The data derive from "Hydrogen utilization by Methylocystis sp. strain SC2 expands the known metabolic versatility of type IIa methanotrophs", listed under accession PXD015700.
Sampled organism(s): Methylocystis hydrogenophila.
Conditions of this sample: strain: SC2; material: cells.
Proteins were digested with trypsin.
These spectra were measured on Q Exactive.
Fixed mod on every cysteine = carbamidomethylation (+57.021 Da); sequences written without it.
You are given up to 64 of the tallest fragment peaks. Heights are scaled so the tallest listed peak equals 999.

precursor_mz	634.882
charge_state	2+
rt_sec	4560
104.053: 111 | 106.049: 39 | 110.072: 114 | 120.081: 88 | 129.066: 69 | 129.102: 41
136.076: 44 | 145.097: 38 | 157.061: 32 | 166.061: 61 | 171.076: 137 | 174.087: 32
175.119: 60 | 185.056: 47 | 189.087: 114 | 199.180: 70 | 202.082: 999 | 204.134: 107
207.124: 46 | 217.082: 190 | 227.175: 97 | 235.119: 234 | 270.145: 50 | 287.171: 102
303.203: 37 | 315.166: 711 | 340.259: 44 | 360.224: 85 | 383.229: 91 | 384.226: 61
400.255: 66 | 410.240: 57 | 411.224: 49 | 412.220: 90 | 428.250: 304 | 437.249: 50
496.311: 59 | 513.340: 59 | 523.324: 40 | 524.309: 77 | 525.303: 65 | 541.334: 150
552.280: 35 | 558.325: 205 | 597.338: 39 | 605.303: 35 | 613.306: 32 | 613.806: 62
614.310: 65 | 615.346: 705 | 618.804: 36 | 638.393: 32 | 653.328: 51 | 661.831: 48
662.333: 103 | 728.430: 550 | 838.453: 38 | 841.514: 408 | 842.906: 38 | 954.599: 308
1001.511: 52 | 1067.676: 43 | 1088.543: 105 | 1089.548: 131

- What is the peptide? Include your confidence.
  SNILLIGPTGVGK
Chance of being right: 99%

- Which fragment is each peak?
  y2	204.13
y3	303.20
y4	360.22
y6	558.33
y7	615.35
y8	728.43
y9	841.51
y10	954.60
y11	1067.68
b2	202.08
b3	315.17
b4	428.25
b5	541.33
y1-H2O	129.10
y7-H2O	597.34
b2-NH3	185.06
b4-H2O	410.24
b4-NH3	411.22
b5-H2O	523.32
b5-NH3	524.31
a2	174.09
a3	287.17
a4	400.26
a5	513.34
internal IL-CO	199.18
internal IL	227.18
internal ILL	340.26
internal PTGVG	412.22

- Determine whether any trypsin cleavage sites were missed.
  None.

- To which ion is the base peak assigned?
  m/z 202.082 is identified as b2, representing the first 2 residues (SN), charge 1+.

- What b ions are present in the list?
  b2, b3, b4 and b5.

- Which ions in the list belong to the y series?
  y2, y3, y4, y6, y7, y8, y9, y10 and y11.